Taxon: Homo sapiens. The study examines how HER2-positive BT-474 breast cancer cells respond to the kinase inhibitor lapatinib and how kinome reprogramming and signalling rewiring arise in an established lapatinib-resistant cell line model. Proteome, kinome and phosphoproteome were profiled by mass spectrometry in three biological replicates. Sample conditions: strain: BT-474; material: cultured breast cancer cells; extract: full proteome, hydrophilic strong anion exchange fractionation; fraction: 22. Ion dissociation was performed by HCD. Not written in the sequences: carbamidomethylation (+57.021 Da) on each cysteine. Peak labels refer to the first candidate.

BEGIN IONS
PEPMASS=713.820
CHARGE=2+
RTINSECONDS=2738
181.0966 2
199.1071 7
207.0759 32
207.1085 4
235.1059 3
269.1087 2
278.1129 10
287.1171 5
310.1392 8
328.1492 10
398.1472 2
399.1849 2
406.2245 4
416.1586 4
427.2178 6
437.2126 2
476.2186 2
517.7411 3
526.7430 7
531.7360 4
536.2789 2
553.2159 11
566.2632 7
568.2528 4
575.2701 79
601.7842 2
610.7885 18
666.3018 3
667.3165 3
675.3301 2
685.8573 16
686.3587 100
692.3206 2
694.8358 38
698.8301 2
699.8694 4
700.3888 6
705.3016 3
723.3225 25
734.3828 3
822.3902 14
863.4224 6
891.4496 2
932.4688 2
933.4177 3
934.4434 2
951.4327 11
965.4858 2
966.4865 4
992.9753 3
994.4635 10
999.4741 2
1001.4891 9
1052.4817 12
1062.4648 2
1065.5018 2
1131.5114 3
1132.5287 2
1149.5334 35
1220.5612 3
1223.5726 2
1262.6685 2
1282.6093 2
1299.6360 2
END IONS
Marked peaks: {"int. PT-H2O": 181.0966, "int. PT": 199.1071, "b1": 207.0759, "b2": 278.1129, "y2": 287.1171, "int. PTE-H2O": 310.1392, "int. PTE": 328.1492, "y3-H2O": 398.1472, "int. APTE": 399.1849, "y3": 416.1586, "int. PTEV": 427.2178, "int. GLHE": 437.2126, "y9-H2O++": 517.7411, "y9++": 526.7430, "y4": 553.2159, "y10-H2O++": 566.2632, "y10++": 575.2701, "y11-H2O++": 601.7842, "y11++": 610.7885, "y5": 666.3018, "y6": 723.3225, "y7": 822.3902, "y8-H2O": 933.4177, "y8": 951.4327, "y9": 1052.4817, "y10": 1149.5334, "y11": 1220.5612}
Peptide candidates: {"[Carbamyl]-YAPTEVGLHEMH": 0.99}
Elemental formula: C62H91N17O20S
Cleavages seen: 10 of 11
Protein match: Filamin-B (FLNB, O75369)
Species: Homo sapiens
Residues the ladder does not order: M11-H12